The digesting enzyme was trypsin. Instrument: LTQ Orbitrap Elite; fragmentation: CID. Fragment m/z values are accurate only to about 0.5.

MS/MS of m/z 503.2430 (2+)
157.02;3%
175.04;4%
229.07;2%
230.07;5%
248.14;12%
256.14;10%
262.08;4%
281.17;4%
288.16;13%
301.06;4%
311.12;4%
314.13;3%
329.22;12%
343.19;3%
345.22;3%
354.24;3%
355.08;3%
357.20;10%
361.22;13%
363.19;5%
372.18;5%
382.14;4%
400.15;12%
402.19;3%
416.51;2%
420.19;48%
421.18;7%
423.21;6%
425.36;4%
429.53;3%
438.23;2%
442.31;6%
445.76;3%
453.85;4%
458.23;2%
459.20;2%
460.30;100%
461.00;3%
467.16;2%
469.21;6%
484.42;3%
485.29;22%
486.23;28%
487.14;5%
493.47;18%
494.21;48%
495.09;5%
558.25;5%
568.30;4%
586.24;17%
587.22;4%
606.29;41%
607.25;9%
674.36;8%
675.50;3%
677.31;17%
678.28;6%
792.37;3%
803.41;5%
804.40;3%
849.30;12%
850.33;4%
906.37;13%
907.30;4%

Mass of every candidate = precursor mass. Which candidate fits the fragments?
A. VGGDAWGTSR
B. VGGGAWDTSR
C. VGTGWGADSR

Pick A, VGGDAWGTSR. Matched b and y ions: 15 for A, 9 for B and 8 for C.

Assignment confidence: high
Peak labels:
175.04  y_1+
262.08  y_2+
301.06  a_4+
311.12  b_4-H2O+
329.22  b_4+
345.22  y_3-H2O+
363.19  y_3+
372.18  a_5+
382.14  b_5-H2O+
400.15  b_5+
402.19  y_4-H2O+
420.19  y_4+
421.18  y_4+ iso1
494.21  parent-H2O++
558.25  a_6+
568.30  b_6-H2O+
586.24  b_6+
587.22  b_6+ iso1
606.29  y_5+
607.25  y_5+ iso1
677.31  y_6+
678.28  y_6+ iso1
792.37  y_7+
849.30  y_8+
850.33  y_8+ iso1
906.37  y_9+
907.30  y_9+ iso1